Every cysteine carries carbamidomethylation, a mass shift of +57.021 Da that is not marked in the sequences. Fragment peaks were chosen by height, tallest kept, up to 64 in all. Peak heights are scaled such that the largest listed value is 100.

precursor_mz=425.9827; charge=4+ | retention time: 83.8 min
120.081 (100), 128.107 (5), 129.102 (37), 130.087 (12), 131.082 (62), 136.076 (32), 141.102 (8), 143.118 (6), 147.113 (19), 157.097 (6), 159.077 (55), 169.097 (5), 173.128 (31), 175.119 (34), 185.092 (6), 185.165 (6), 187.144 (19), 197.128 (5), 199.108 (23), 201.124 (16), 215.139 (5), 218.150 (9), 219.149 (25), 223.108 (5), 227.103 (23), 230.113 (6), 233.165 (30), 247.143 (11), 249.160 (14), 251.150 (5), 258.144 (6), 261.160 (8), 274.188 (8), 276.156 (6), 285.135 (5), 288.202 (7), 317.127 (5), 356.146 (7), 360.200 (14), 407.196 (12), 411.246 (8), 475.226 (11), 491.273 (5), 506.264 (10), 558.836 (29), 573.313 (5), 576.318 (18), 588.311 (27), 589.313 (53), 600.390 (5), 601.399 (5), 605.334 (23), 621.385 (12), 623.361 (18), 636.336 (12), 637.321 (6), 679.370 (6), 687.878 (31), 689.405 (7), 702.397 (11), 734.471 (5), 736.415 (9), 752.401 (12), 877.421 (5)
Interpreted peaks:
131.082 a2
159.077 b2
175.119 y1
230.113 b3
274.188 y2
356.146 int PEE
411.246 y3
475.226 b9-H2O 2+
491.273 y12 3+
558.836 y9 2+
621.385 y5
623.361 y10 2+
637.321 b12-NH3 2+
679.370 y11-NH3 2+
687.878 y11 2+
734.471 y6
Proposed peptide: SAAPEEPERLPLHVR
Probability correct: 99%
Modified residues: none; From protein: SH3 and multiple ankyrin repeat domains protein 1 (SHANK1, Q9Y566); Observed mass: 1699.902 Da; Order not fixed by the main ion series: S1-A2, P7-R9, P11-L12

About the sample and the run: Sample organism: Homo sapiens. The sample: material: cell line; strain: HEYA8. enzyme=trypsin. How were the ions fragmented? By HCD.